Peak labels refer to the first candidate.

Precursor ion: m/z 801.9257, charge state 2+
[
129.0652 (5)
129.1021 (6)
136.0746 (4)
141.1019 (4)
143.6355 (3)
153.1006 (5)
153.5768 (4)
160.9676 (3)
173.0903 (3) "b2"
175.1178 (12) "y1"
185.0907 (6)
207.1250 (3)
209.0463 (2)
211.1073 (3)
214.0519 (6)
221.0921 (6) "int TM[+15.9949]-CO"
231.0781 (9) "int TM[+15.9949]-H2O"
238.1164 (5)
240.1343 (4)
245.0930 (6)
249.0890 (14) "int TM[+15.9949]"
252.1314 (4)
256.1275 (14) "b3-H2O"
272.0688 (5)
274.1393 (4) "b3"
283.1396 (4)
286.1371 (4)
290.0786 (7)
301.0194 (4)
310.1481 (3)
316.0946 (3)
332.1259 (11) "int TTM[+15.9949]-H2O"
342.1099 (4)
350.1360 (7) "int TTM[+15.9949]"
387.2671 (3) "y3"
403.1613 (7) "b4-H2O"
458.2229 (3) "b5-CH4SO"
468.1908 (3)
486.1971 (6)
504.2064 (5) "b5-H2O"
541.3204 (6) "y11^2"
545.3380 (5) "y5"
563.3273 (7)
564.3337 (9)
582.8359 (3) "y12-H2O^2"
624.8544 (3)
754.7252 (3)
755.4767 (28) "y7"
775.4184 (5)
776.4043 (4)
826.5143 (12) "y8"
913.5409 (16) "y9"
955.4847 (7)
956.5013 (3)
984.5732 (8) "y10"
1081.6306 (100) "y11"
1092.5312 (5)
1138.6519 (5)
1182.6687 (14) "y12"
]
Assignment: ATTM[+15.9949]TPASAPIGTLVR (0.99)
Modifications: oxidation on M4; Molecular formula: C68H119N19O23S; Calculated mass: 1601.8447 Da; Precursor error: -4.9 ppm; Backbone bonds with an ion: 11 of 15; Taxon: Nitrospira moscoviensis

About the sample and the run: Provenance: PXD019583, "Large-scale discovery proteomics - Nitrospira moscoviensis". Sample source (organism): Nitrospira moscoviensis. Recorded for this sample: run type: fraction series; strain: M-1; genome: NZ_CP011801.1; material: cells; medium: NOB mineral salts medium with nitrite; setting: membrane bioreactor, steady state; extract: soluble protein fraction, high pH reversed-phase fractionated; fraction: high pH fraction 6. For digestion, trypsin was used. Which instrument? Q Exactive.